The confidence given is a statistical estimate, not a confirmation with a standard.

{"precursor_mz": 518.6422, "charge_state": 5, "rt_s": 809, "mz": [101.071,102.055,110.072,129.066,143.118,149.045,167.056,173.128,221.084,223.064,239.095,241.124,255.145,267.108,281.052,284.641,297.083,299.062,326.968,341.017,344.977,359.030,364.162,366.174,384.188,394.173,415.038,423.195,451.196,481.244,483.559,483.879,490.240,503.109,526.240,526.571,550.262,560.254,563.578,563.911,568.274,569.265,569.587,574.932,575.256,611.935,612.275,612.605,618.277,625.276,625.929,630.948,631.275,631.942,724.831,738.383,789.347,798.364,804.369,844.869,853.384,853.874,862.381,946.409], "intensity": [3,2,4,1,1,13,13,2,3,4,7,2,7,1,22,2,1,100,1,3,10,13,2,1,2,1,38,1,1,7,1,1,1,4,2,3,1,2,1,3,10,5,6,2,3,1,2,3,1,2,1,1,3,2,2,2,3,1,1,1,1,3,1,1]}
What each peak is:
| m/z | ion |
|---|---|
| 568.27 | y5 |
| 255.15 | y2 |
| 481.24 | y4 |
| 110.07 | Imm-H |
| 101.07 | a1 |
| 853.87 | b15-NH3^2 |
| 789.35 | b14-NH3^2 |
| 575.26 | b15^3 |
| 738.38 | y7 |
| 241.12 | y4^2 |
| 724.83 | b13-NH3^2 |
| 384.19 | y3 |
| 102.06 | Imm-E |
| 284.64 | y5^2 |
| 862.38 | b15^2 |
| 490.24 | b4-NH3 |
| 946.41 | b17-NH3^2 |
| 550.26 | y5-H2O |
| 618.28 | y11-NH3^2 |
| 366.17 | y3-H2O |
| 804.37 | b7-NH3 |
| 853.38 | b15-H2O^2 |
Ranking:
#1 QQLHGQEQGHHGQEEQGLSPEHV (90%)
Modified residues: none | Elemental formula: C107H161N37O39 | Monoisotopic mass: 2588.1752 Da | Share of listed intensity explained: 18% | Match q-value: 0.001 | From protein: Protamine-2 (PRM2, P04554) | Protein's organism: Homo sapiens

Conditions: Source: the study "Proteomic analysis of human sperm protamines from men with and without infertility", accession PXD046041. Sample organism: Homo sapiens. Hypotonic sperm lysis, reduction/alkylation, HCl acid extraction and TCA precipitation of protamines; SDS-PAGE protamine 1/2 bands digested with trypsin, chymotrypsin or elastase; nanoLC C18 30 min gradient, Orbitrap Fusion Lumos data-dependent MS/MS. Experimental condition: material: sperm; extract: acid-extracted protamines, gel bands of protamine 1 and 2. Enzyme used for proteolysis: trypsin. These spectra were measured on Orbitrap Fusion Lumos.